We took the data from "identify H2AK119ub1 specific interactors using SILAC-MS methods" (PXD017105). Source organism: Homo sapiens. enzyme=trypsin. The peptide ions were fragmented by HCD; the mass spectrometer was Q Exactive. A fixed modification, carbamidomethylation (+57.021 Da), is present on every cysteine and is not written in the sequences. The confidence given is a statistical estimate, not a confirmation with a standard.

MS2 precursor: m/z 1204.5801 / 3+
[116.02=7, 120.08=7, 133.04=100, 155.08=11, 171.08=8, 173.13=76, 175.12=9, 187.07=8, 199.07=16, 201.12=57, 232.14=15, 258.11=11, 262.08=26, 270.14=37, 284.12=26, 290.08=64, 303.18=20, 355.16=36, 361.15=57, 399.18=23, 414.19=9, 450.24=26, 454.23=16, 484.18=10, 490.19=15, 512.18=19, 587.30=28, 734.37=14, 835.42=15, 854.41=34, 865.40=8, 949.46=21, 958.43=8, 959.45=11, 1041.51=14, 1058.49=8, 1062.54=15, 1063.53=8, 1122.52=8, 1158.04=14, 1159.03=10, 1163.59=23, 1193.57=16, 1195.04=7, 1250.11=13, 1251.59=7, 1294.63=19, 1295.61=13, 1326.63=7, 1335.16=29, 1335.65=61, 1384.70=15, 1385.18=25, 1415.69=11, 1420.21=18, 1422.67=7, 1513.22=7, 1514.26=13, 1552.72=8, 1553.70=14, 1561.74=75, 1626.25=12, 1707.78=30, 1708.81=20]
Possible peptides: {"SLCEPGEAVGLLAAQSIGEPSTQMTLNTFHFAGR, carrying a sodium ion in place of a proton (+21.982 Da) at an undetermined site": "good, 90%"}
From protein: DNA-directed RNA polymerase I subunit RPA1 (POLR1A, O95602) | Protein positions: 1203-1236
Annotation:
175.12,y1+
232.14,y2+
303.18,y3+
450.24,y4+
587.30,y5+
734.37,y6+
835.42,y7+
949.46,y8+
1062.54,y9+
1163.59,y10+
1294.63,y11+
854.41,y15++
958.43,y17++
1058.49,y19++
1122.52,y20++
1158.04,y21++
1193.57,y22++
1250.11,y23++
1335.16,y25++
1384.70,y26++
1420.21,y27++
201.12,b2+
361.15,b3+
490.19,b4+
1326.63,y25-NH3++
173.13,a2+
155.08,internal PG
187.07,internal GE
258.11,internal GEA
262.08,internal CE-CO
284.12,internal EPG
290.08,internal CE
355.16,internal PGEA
414.19,internal PSTQ
454.23,internal PGEAV
120.08,imm(F)
133.04,imm(C(cam))
1335.65,y25++ isotope